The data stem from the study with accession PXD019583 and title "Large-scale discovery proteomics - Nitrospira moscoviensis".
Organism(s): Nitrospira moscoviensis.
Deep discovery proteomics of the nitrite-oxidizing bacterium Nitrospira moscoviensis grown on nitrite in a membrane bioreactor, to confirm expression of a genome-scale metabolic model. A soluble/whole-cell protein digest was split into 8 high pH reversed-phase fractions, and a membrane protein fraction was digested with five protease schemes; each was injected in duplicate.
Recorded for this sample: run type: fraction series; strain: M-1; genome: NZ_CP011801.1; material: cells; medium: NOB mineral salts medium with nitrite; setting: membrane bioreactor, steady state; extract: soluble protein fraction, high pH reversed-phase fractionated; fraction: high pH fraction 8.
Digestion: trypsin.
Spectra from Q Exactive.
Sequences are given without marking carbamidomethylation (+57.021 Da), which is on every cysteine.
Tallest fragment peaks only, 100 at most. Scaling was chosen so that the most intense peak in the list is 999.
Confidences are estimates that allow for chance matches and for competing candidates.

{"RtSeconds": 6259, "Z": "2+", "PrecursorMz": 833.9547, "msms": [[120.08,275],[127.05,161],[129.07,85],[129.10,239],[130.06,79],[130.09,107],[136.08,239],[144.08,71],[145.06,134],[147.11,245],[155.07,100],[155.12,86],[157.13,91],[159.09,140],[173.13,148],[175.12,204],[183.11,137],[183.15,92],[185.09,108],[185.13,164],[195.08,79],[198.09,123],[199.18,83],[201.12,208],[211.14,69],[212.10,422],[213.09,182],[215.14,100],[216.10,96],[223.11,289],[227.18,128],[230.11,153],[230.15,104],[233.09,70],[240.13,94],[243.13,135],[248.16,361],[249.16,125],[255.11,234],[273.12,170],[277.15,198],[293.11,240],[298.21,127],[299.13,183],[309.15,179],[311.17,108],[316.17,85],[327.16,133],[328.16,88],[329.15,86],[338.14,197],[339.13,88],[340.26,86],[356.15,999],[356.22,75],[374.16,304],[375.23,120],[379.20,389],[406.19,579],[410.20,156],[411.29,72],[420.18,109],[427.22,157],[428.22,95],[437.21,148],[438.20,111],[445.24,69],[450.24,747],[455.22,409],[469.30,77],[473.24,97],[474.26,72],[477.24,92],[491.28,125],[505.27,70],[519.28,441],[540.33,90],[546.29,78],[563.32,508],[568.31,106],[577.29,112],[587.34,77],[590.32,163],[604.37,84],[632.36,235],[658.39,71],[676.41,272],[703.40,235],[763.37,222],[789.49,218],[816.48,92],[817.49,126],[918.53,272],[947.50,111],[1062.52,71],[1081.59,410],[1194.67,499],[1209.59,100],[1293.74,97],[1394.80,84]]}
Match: GSQTVLYEILLAMTK, 0.99
Modifications: none | Elemental formula: C75H127N17O23S | Error: -3.8 ppm | Intensity explained: 66% | Bond coverage: 13 of 14 | Protein: Isoleucine--tRNA ligase (ileS, A0A0K2G8W7) | Position in protein: 761-775 | Species: Nitrospira moscoviensis | Residues the ladder does not order: G1-S2
Labelled peaks: 127.05 (b2-H2O), 129.10 (y1-H2O), 130.09 (y1-NH3), 136.08 (imm Y), 145.06 (b2), 147.11 (y1), 157.13 (internal-LA-CO), 173.13 (internal-TV-CO), 183.11 (internal-TV-H2O), 185.13 (internal-LA), 198.09 (internal-SQ-H2O), 199.18 (internal-IL-CO), 201.12 (internal-TV), 212.10 (internal-QT-H2O), 215.14 (internal-EI-CO), 216.10 (internal-SQ), 227.18 (internal-IL), 230.11 (internal-QT), 230.15 (y2-H2O), 233.09 (internal-MT), 243.13 (internal-EI), 248.16 (y2), 249.16 (internal-LY-CO), 255.11 (b3-H2O), 273.12 (b3), 277.15 (internal-LY), 293.11 (internal-YE), 298.21 (internal-LLA), 316.17 (internal-LAM), 340.26 (internal-ILL), 356.15 (b4-H2O), 356.22 (internal-EIL), 374.16 (b4), 379.20 (y3), 406.19 (internal-LYE), 411.29 (internal-ILLA), 445.24 (a5), 450.24 (y4), 455.22 (b5-H2O), 469.30 (internal-EILL), 473.24 (b5), 519.28 (internal-LYEI), 546.29 (y5-NH3), 563.32 (y5), 568.31 (b6-H2O), 658.39 (y6-H2O), 676.41 (y6), 789.49 (y7), 918.53 (y8), 1081.59 (y9), 1194.67 (y10), 1293.74 (y11), 1394.80 (y12)